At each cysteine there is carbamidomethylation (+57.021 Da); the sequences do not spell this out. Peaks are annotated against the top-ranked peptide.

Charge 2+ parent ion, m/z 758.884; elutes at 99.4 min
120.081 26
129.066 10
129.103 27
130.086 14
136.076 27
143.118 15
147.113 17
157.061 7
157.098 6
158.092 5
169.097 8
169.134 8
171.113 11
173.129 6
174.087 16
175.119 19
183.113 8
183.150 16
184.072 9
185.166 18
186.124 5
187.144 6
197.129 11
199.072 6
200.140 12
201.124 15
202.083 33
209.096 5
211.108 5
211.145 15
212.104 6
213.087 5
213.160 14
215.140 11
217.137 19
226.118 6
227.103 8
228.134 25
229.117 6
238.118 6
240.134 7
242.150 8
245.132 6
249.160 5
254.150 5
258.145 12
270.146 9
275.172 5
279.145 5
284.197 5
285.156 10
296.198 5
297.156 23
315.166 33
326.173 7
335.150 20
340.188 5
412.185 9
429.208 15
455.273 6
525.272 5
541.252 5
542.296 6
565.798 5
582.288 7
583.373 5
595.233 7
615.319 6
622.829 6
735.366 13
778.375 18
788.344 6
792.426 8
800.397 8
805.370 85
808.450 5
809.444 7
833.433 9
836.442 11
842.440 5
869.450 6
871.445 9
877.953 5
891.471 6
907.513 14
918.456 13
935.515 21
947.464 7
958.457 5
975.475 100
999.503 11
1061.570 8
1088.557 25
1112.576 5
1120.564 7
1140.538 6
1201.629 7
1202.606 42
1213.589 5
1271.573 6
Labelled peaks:
- 175.119: y1 +R
- 335.150: y2 +C
- 595.233: y4 +ME
- 805.370: y6 +PI
- 918.456: y7 +L
- 975.475: y8 +G
- 1088.557: y9 +I
- 1202.606: y10 +N
- 202.083: b2 +NS
- 315.166: b3 +I
- 429.208: b4 +N
- 542.296: b5 +I
- 809.444: b8 +GLP
- 158.092: y1-NH3
- 788.344: y6-NH3
- 958.457: y8-NH3
- 184.072: b2-H2O
- 297.156: b3-H2O
- 412.185: b4-NH3
- 525.272: b5-NH3
- 582.288: b6-NH3
- 792.426: b8-NH3
- 174.087: a2
- 143.118: int. IG-CO
- 171.113: int. IG
- 173.129: int. SI-CO
- 183.113: int. SI-H2O
- 183.150: int. LP-CO
- 200.140: int. IN-CO
- 201.124: int. SI
- 211.145: int. LP
- 217.137: int. IM-CO
- 228.134: int. IN
- 245.132: int. IM
- 284.197: int. IGL
- 285.156: int. NIG
First choice: NSINIGLPIMECR [99%]
Monoisotopic mass: 1515.7538 Da
Bond coverage: 10 of 12

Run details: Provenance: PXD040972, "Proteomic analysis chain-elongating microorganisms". The sample: organism: Clostridium kluyveri-dominated enrichment culture; material: cell pellet; medium: mineral medium. Proteolytic enzyme: trypsin. The instrument was Q Exactive, and the fragmentation method was HCD.